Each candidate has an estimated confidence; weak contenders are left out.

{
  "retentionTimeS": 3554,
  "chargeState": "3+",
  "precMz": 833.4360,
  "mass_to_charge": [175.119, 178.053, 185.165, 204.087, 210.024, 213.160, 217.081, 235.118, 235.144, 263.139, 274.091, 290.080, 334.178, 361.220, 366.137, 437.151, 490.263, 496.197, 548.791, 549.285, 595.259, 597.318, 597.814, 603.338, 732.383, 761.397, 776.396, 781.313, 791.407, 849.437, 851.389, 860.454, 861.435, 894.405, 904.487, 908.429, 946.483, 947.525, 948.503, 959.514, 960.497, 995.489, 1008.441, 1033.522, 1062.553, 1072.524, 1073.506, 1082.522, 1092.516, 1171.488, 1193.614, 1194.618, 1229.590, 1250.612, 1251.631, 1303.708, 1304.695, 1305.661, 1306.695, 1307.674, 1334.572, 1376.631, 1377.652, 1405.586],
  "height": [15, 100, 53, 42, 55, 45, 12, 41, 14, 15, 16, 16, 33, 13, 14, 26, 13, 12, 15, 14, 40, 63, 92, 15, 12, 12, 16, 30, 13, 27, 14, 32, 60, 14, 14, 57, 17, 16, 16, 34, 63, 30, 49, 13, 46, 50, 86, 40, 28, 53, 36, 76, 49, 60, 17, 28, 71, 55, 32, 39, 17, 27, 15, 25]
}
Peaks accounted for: y1 175.119; y3 361.220; y4 490.263; y5 603.338; y6 732.383; y7 861.435; y8 960.497; y9^2+ 549.285; y10 1194.618; y10^2+ 597.814; y13^2+ 776.396; b2 213.160; b9 947.525; b10 1062.553; b12 1304.695; y11-H2O 1305.661; b14-NH3^2+ 761.397; a2 185.165
Peptide call: VILGAHQEVN(deam)LEPHVQ(deam)EIEVSR (low); else VILGAHQ(deam)EVNLEPHVQ(deam)EIEVSR (very low)
Positional isomers that this scan does not fully resolve.
Protein's organism: Homo sapiens

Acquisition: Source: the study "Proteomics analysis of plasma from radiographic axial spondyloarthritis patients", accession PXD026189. Taxonomy: Homo sapiens. Sample conditions: material: depleted plasma; treatment: adalimumab; clinical group: axial spondyloarthritis, responder. Digest: trypsin. Instrument used: Q Exactive HF.